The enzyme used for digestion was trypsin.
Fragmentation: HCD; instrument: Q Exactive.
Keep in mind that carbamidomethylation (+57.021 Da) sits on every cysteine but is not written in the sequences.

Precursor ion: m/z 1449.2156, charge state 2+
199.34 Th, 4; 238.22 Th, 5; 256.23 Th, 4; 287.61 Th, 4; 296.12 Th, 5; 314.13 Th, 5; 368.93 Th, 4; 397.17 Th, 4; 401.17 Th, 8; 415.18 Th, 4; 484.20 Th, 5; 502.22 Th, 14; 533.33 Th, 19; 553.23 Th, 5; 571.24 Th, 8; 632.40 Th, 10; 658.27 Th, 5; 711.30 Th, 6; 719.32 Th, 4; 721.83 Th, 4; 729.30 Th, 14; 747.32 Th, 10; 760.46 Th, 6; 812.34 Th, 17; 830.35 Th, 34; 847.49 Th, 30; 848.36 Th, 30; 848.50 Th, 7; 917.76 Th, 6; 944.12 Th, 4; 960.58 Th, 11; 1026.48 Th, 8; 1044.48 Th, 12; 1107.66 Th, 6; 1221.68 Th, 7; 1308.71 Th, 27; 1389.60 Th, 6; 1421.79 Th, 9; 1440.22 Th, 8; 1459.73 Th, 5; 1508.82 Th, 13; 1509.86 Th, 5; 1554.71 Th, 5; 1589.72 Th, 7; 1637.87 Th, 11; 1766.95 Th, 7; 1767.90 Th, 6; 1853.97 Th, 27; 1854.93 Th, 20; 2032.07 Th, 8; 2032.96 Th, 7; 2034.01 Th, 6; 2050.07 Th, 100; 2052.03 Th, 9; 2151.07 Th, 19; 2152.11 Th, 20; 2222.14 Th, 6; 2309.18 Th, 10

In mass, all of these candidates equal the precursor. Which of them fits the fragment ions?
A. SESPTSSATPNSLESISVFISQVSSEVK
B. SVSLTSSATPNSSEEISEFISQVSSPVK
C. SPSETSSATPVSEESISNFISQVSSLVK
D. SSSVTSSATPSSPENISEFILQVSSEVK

The peptide is SPSETSSATPVSEESISNFISQVSSLVK (C). Matching the b and y ions to the spectrum gives 7 for A, 0 for B, 23 for C and 0 for D.

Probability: 0.98
Peak identities: 296.12: int(PSE-18); 314.13: int(PSE); 401.17: b4; 415.18: int(PSET); 484.20: b5-18; 502.22: b5; 533.33: y5; 571.24: b6-18; 632.40: y6; 658.27: b7-18; 719.32: a8; 729.30: b8-18; 747.32: b8; 760.46: y7; 830.35: b9-18; 847.49: y8; 848.36: b9; 960.58: y9; 1026.48: b11-18; 1044.48: b11; 1107.66: y10; 1221.68: y11; 1308.71: y12; 1389.60: b14; 1421.79: y13; 1440.22: parent-18^2; 1508.82: y14; 1589.72: b16; 1637.87: y15; 1766.95: y16; 1853.97: y17; 2032.07: y19-18; 2032.96: b20-18; 2050.07: y19; 2222.14: y21; 2309.18: y22